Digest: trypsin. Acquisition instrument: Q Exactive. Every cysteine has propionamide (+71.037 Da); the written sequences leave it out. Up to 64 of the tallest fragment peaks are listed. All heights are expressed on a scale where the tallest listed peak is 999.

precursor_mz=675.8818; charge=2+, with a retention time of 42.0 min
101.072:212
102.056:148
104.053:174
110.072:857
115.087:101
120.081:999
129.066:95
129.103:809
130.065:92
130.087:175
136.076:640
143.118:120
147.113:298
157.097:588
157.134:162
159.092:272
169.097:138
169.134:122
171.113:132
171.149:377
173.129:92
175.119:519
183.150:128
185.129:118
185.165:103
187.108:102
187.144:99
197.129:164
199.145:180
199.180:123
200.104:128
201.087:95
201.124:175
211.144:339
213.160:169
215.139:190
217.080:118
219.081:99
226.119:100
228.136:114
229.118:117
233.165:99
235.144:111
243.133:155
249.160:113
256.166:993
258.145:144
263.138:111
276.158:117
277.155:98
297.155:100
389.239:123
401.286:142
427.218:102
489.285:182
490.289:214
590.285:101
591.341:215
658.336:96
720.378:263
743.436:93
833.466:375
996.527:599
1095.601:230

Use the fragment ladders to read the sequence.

The precursor at m/z 675.8818 with charge 2+ has a neutral mass of 1349.749 Da.

y series, C-terminal end first, starting from the mass of water plus a proton (19.018):
y1 147.113: +128.095 = K
y2 276.158: +129.045 = E
y3 389.239: +113.081 = L/I
y4 490.289: +101.050 = T
y5 591.341: +101.052 = T
y6 720.378: +129.037 = E
y7 833.466: +113.088 = L/I
y8 996.527: +163.061 = Y
y9 1095.601: +99.074 = V
Spacing between the final y ion and MH+: 255.16 = possibly R + V

b series from the N-terminal end, starting value H+ (1.007):
b(n) 157.097: +156.090 = possibly R, or G + V
b(n) 256.166: +99.069 = V

These singly charged ions give only part of the sequence: (156.090 Da)VVYLETTLEK. Mass does not tell L from I, so L stands for either.

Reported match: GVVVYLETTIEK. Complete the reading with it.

The gap of 156.090 is GV, calculated 156.090.
Total: 1349.744 Da calculated, 1349.749 Da from the precursor.

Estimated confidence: 99%
What each peak is: 102.06 = E immonium | 129.10 = a2 | 130.09 = y1-NH3 | 136.08 = Y immonium | 147.11 = y1 | 157.10 = b2 | 256.17 = b3 | 258.15 = y2-H2O | 276.16 = y2 | 389.24 = y3 | 490.29 = y4 | 591.34 = y5 | 720.38 = y6 | 833.47 = y7 | 996.53 = y8 | 1095.60 = y9